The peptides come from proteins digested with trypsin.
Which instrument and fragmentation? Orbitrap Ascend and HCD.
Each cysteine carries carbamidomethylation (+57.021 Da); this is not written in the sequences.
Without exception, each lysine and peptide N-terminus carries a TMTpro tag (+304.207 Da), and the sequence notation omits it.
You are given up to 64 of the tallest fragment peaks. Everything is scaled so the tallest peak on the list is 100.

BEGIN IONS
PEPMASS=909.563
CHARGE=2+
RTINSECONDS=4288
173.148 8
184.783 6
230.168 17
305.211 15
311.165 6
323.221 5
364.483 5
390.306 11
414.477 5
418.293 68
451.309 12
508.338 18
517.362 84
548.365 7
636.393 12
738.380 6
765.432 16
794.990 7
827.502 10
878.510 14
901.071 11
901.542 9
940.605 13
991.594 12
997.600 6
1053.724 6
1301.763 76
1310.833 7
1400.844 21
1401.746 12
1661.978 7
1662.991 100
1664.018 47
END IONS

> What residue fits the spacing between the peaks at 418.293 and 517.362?
The gap is 99.069, which matches valine (V), residue mass 99.068.

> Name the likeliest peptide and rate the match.
IVPNVLLEQGK (firm, 99%)

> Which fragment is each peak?
y1: 451.31
y2: 508.34
y3: 636.39
y4: 765.43
y5: 878.51
y6: 991.59
y9: 1301.76
y10: 1400.84
b1: 418.29
b2: 517.36
b6: 940.61
a1: 390.31
int(VPN): 311.17
intact tag: 305.21